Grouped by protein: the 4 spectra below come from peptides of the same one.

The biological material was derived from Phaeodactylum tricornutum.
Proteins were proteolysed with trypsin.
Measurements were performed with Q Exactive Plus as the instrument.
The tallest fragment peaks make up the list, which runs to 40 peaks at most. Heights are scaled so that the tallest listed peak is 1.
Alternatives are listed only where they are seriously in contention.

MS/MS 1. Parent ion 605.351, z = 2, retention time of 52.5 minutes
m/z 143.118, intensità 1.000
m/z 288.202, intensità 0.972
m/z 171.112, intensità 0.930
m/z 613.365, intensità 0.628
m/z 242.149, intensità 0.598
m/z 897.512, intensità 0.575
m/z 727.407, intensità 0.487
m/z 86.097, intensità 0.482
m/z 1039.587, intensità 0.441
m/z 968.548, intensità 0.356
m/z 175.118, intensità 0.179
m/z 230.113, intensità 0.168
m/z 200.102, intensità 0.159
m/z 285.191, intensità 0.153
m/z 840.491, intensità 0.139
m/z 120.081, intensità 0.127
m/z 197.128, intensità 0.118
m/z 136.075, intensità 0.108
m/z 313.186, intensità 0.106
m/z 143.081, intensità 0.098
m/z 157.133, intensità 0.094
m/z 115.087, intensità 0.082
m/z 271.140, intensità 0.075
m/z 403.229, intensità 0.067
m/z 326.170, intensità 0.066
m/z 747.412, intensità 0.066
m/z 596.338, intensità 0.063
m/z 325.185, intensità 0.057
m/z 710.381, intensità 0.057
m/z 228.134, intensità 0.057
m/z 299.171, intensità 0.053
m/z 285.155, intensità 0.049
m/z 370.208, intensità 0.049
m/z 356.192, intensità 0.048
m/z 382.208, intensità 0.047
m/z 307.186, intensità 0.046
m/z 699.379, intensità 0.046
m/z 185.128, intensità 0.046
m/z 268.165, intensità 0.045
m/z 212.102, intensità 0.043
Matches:
1. AVAAGLNPLDLR	99%
Annotated peaks: 175.12 y1, 288.20 y2, 403.23 y3, 613.37 y5, 727.41 y6, 840.49 y7, 897.51 y8, 968.55 y9, 1039.59 y10, 171.11 b2, 242.15 b3, 313.19 b4, 370.21 b5, 710.38 y6-NH3, 143.12 a2, 285.19 a4, 596.34 parent-H2O 2+, 115.09 internal AA-CO, 143.08 internal AA, 200.10 internal AAG, 212.10 internal NP, 228.13 internal LN, 285.16 internal GLN, 299.17 internal VAAG, 325.19 internal LNP, 326.17 internal PLD, 356.19 internal AGLN, 382.21 internal GLNP, 86.10 immonium L/I

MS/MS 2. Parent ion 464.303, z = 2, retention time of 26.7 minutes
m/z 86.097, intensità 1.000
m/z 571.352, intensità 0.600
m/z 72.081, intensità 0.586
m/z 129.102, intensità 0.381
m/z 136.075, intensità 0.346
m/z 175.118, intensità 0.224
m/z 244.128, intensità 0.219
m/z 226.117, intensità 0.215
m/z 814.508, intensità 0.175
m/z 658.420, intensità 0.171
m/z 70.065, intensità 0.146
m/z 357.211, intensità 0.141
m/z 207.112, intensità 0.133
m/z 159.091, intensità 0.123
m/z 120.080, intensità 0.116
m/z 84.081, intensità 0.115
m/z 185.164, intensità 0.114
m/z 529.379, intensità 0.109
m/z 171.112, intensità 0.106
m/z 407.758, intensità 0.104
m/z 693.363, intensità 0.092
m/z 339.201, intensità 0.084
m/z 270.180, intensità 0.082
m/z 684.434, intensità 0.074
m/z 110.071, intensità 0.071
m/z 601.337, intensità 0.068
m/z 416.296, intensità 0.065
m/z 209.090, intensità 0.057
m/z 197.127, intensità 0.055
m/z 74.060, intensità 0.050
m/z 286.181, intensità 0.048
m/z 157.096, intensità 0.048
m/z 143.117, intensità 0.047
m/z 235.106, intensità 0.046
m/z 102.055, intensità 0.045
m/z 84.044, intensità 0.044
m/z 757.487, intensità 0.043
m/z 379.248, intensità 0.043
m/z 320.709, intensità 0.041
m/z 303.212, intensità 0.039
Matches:
1. IGVEIIKR	99%
Annotated peaks: 175.12 y1, 303.21 y2, 416.30 y3, 529.38 y4, 658.42 y5, 757.49 y6, 379.25 y6 2+, 814.51 y7, 407.76 y7 2+, 171.11 b2, 270.18 b3, 320.71 y5-H2O 2+, 143.12 a2, 129.10 internal GV-CO, 157.10 internal GV, 72.08 immonium V, 84.04 immonium E-H2O, 84.08 immonium K-NH3, 86.10 immonium L/I, 102.06 immonium E

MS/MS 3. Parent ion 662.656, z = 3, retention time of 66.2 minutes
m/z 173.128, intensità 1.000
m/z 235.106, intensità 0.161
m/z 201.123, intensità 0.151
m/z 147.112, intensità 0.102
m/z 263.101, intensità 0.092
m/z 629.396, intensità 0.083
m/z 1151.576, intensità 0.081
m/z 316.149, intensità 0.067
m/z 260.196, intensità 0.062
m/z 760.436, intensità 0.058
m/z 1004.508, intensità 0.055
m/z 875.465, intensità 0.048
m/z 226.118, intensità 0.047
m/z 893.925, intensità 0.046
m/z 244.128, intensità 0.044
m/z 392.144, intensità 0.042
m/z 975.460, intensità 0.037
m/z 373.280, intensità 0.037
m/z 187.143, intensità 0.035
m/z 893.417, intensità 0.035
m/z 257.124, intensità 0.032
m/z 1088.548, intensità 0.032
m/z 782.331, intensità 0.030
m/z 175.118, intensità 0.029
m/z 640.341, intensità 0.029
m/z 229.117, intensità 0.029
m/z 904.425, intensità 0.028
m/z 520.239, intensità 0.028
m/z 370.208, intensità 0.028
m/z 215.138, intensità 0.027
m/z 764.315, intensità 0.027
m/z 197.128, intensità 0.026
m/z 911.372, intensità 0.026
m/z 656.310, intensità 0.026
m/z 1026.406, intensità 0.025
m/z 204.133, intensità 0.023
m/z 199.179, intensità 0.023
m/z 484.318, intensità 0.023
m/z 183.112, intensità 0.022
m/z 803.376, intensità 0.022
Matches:
1. SIDFEDKFEDMGAQLIK	99%
Annotated peaks: 147.11 y1, 260.20 y2, 373.28 y3, 187.14 y3 2+, 629.40 y6, 760.44 y7, 875.47 y8, 1004.51 y9, 1151.58 y10, 640.34 y11 2+, 893.42 y15 2+, 201.12 b2, 316.15 b3, 183.11 b2-H2O, 173.13 a2, 229.12 internal ID, 235.11 internal DF-CO, 244.13 internal DK, 257.12 internal GAQ, 263.10 internal DF, 370.21 internal GAQL, 392.14 internal DFE, 520.24 internal FEDK, 893.93 y15 2+ isotope

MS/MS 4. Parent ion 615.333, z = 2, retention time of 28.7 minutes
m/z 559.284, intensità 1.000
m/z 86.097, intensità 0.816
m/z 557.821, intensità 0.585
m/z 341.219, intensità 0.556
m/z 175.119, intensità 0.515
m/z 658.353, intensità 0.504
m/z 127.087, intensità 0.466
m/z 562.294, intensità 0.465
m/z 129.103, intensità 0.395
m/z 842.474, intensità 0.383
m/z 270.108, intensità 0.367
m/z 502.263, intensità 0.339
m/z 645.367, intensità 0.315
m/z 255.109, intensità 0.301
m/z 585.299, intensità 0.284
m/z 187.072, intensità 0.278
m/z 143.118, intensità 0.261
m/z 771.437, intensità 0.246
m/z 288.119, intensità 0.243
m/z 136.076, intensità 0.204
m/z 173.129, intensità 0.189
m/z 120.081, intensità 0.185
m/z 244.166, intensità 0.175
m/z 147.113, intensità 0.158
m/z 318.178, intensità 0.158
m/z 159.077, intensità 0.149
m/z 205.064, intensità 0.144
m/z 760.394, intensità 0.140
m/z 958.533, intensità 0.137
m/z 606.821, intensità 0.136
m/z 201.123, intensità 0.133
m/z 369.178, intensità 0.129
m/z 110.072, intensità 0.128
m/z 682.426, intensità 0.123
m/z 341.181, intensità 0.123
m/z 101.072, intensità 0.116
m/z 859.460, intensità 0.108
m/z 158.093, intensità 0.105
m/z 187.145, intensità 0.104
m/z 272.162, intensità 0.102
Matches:
1. DRVVDALNATR	98%
Annotated peaks: 175.12 y1, 645.37 y6, 760.39 y7, 859.46 y8, 958.53 y9, 557.82 y10 2+, 585.30 b5, 158.09 y1-NH3, 255.11 b2-NH3, 606.82 parent-NH3 2+, 86.10 immonium L/I

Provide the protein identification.
Mitochondria-targeted chaperonin (CPN60_1, B7FQ72).

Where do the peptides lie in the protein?
SIDFEDKFEDMGAQLIK (83-99), AVAAGLNPLDLR (130-141), DRVVDALNATR (418-428), IGVEIIKR (465-472).

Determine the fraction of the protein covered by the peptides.
48/579 residues (8%).